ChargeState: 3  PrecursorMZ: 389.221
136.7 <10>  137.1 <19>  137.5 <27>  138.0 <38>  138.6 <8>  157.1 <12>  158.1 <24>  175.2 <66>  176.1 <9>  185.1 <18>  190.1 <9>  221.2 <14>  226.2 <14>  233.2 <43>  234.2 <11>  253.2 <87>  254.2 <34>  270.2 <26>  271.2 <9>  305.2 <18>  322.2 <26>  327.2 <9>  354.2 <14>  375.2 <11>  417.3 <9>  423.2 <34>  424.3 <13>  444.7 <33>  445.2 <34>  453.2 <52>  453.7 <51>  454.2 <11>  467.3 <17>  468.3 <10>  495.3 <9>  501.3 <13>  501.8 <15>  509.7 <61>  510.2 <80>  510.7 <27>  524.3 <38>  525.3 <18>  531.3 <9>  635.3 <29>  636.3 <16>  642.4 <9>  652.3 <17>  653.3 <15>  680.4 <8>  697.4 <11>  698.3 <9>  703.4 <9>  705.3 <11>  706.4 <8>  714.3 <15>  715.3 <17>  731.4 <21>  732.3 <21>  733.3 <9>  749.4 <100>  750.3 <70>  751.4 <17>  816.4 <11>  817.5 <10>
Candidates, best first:
1) FIRPQTTFR (confidence 0.99)
Mods: none; Intensity explained: 37%; Bond coverage: 8 of 8; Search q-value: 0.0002; Order not fixed by the main ion series: none
Peaks accounted for:
  749.4 y6
  510.2 y8^2
  175.2 y1
  453.2 y7^2
  233.2 a2
  524.3 y4
  423.2 y3
  322.2 y2
  158.1 y1-17
  525.3 y4 iso1
  305.2 y2-17
  652.3 y5
  424.3 y3 iso1
  157.1 y1-18
  375.2 y6^2
  642.4 b5
  417.3 b3

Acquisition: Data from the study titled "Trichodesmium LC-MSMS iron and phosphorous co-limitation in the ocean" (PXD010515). The sample was obtained from Trichodesmium erythraeum IMS101. The sample: strain: IMS101. The digestion used trypsin. These spectra were measured on Orbitrap Fusion. Fragment m/z values are accurate only to about 0.5.